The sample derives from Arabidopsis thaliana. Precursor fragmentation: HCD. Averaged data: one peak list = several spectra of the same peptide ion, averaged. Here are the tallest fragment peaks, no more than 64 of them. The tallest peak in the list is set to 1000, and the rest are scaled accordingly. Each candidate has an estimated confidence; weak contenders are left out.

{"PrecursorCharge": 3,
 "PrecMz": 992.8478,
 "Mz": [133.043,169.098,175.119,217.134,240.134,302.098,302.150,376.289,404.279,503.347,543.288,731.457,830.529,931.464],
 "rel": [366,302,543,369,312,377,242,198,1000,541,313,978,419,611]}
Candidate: [iTRAQ8plex]-VVEVVSGDC[Carbamidomethyl]LIVADDAVPFGSPAAER
Conf.: good, 90%
PTMs: an iTRAQ 8-plex tag on the N-terminus and carbamidomethylation on C9 | Chemical formula: C123[13C]7H210N33[15N]O43S | Theoretical neutral mass: 2975.5217 Da | Matched intensity: 94% | Backbone bonds with an ion: 7 of 25 | From protein: Ribonuclease TUDOR 1 (TSN1, Q8VZG7) | Protein positions: 384-409 | Organism: Arabidopsis thaliana | Residues whose order the peaks leave open: E3-V4, S6-V17, P18-S21, P22-E25
Fragment annotation:
- 404.279: b1
- 731.457: b4
- 931.464: y9
- 175.119: y1
- 503.347: b2
- 830.529: b5
- 302.098: internal-ADD
- 133.043: immonium C(cam)
- 543.288: y5
- 240.134: internal-PAA
- 169.098: internal-PA
- 302.150: internal-PFG
- 376.289: a1